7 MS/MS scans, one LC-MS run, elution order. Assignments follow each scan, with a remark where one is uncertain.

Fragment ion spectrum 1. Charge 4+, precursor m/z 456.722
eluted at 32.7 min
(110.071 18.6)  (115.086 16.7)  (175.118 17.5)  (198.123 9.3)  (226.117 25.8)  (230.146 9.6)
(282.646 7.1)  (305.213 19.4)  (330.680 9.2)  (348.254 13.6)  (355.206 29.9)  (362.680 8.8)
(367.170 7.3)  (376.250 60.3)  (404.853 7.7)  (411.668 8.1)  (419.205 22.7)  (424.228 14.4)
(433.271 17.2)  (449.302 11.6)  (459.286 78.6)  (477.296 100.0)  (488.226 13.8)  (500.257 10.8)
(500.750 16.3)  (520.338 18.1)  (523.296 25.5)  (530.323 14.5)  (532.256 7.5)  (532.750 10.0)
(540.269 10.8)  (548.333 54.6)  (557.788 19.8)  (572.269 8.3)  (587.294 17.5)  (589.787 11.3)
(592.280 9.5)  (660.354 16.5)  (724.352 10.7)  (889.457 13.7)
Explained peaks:
y1+ 175.12
y3+ 419.21
y6++ 411.67
b1+ 376.25
b2+ 477.30
b3+ 548.33
y3-CH4SO+ 355.21
y4-H3PO4+ 488.23
y5-H3PO4+ 587.29
y6-H3PO4+ 724.35
y6-H3PO4++ 362.68
y10-H3PO4++ 589.79
b2-H2O+ 459.29
b3-H2O+ 530.32
a1+ 348.25
a2+ 449.30
a3+ 520.34
int(PQ-CO) 198.12
int(PQ) 226.12
int(TQH) 367.17
int(PQTQH) 592.28
Imm-H 110.07
cleaved tag 305.21
Sequence: (tmtpro)-ATAPQTQHVS(ph)PM(ox)R
Certainty: very strong
Lower-ranked matches: -

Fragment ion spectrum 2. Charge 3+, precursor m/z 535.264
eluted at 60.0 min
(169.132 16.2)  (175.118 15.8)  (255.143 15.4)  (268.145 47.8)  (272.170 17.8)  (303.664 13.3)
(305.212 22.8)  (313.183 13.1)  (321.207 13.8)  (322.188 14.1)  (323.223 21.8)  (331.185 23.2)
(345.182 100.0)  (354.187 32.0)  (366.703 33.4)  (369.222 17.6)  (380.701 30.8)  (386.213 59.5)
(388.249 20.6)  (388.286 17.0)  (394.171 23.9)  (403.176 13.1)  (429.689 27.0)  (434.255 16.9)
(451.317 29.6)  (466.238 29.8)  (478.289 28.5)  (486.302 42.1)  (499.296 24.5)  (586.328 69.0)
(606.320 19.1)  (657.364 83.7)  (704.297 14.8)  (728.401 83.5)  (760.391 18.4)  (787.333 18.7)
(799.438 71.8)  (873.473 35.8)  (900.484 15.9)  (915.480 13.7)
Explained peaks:
y1+ 175.12
y2+ 272.17
y4+ 386.21
y5+ 499.30
y6+ 586.33
y7+ 657.36
y8+ 728.40
y9+ 799.44
y10+ 900.48
b3+ 704.30
y2-NH3+ 255.14
b3-H3PO4+ 606.32
b4-H2O+ 787.33
cleaved tag 305.21
Sequence: (tmtpro)-T(ph)M(ox)ATAAASIGGPR
Certainty: very strong
Lower-ranked matches: -

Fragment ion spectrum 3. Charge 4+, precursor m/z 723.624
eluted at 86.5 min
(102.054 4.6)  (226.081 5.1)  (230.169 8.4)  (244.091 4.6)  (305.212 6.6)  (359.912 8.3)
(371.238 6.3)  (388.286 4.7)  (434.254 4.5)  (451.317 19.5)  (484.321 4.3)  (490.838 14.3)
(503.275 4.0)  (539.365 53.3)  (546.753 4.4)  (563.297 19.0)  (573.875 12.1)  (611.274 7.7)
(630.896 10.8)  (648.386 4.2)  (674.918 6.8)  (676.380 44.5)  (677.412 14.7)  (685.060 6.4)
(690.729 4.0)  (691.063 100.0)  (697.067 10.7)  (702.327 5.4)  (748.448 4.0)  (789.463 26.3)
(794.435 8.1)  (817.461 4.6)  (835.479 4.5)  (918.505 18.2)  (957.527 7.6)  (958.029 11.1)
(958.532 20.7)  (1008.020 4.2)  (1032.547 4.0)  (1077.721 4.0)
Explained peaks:
y1+ 451.32
y3++ 490.84
y4+ 1077.72
y4++ 539.37
y4+++ 359.91
b1+ 434.25
b2+ 563.30
b3+ 676.38
b4+ 789.46
b5+ 918.51
b6+ 1032.55
y5-H3PO4++ 573.88
y6-H3PO4++ 630.90
a3+ 648.39
int(EN-H2O) 226.08
int(EN) 244.09
Imm-E 102.05
cleaved tag 305.21
Sequence: (tmtpro)-EELLENEDEQNS(ph)PPK(tmtpro)K(tmtpro)
Certainty: very strong
Lower-ranked matches: -

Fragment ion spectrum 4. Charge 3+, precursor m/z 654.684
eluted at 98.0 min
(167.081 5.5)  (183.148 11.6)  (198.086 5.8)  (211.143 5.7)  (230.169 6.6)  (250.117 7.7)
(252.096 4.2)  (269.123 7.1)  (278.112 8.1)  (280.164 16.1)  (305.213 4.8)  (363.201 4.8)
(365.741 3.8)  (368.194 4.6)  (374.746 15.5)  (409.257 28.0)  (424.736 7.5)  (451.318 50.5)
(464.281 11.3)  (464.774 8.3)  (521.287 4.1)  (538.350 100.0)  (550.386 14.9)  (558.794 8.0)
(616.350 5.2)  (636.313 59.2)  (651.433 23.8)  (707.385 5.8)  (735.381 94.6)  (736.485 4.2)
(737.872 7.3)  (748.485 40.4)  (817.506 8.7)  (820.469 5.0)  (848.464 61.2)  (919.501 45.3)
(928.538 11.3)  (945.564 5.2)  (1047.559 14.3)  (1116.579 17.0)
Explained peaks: nothing assigned
Sequence: unassigned

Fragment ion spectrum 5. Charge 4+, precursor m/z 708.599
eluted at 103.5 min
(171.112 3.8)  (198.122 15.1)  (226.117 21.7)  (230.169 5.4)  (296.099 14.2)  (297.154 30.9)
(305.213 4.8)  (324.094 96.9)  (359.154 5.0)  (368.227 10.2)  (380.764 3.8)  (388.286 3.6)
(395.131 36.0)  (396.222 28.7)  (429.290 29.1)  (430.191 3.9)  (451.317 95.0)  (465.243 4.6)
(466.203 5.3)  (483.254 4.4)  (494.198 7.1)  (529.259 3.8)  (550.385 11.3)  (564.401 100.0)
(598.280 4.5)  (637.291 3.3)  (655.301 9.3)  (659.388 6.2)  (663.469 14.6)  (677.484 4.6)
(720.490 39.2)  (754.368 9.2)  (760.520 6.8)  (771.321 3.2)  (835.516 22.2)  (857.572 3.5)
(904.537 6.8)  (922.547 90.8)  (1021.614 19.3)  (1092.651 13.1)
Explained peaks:
y1+ 451.32
y2+ 564.40
y3+ 677.48
b3-H2O+ 659.39
cleaved tag 305.21
Sequence: (tmtpro)-ERSDSLDTDS(ph)SM(ox)DTTLILK(tmtpro)
Certainty: very weak
Lower-ranked matches: (tmtpro)-ERSDS(ph)LDTDSSM(ox)DTTLILK(tmtpro) - very weak; (tmtpro)-ERSDSLDTDSS(ph)M(ox)DTTLILK(tmtpro) - very weak; (tmtpro)-ERS(ph)DSLDTDSSM(ox)DTTLILK(tmtpro) - very weak
Positional isomers that this scan does not fully resolve.

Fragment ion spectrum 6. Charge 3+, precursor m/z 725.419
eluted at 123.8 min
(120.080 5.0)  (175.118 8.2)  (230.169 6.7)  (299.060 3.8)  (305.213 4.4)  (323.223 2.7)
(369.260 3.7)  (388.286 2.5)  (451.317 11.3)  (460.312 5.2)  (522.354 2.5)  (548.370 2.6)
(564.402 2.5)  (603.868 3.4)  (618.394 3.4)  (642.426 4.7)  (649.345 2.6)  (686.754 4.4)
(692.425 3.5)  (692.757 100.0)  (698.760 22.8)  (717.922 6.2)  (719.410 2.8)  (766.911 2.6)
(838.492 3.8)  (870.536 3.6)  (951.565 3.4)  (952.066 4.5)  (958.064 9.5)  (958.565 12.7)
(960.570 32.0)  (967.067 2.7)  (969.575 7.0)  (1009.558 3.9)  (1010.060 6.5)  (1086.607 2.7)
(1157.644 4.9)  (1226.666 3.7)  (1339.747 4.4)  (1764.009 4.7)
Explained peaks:
y1+ 175.12
y5+ 642.43
y7+ 870.54
y9+ 1086.61
y10+ 1157.64
b1++ 369.26
b8++ 766.91
y11-H3PO4+ 1226.67
y12-H3PO4+ 1339.75
b3-H3PO4++ 460.31
b6-H3PO4++ 603.87
b8-H3PO4++ 717.92
b10-H3PO4++ 838.49
prec-H3PO4+++ 692.76
prec-H2O+++ 719.41
cleaved tag 305.21
Sequence: (tmtpro)-K(tmtpro)LS(ph)ASEVEIQLIR
Certainty: very strong
Lower-ranked matches: -

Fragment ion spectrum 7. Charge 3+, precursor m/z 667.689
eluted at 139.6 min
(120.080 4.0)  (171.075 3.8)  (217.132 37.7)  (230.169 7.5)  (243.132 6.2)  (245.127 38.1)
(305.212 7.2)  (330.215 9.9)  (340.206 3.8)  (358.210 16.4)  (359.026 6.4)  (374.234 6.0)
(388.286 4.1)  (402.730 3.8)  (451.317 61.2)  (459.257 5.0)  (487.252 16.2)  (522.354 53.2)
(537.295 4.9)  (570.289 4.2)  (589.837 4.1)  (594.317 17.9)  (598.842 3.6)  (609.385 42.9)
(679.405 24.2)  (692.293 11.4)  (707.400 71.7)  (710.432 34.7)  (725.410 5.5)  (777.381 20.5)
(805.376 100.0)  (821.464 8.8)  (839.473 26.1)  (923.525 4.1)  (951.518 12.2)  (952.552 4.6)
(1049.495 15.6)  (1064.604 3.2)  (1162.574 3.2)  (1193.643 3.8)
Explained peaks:
y1+ 451.32
y2+ 522.35
y3+ 609.39
y4+ 710.43
y5+ 839.47
y6+ 952.55
y8++ 598.84
b3+ 692.29
b4+ 805.38
b6+ 1049.50
b7+ 1162.57
y5-H2O+ 821.46
y8-H2O++ 589.84
b2-H3PO4+ 537.30
b3-H3PO4+ 594.32
b4-H3PO4+ 707.40
b6-H3PO4+ 951.52
b7-H3PO4+ 1064.60
b8-H3PO4+ 1193.64
a4+ 777.38
int(PF-CO) 217.13
int(IE) 243.13
int(PF) 245.13
int(IPF) 358.21
int(PFIE) 487.25
Imm-F 120.08
cleaved tag 305.21
Sequence: (tmtpro)-S(ph)YGIPFIETSAK(tmtpro)
Certainty: very strong
Lower-ranked matches: -

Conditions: Sample conditions: fraction: 5. Protease used: trypsin. Fragmentation was carried out by HCD.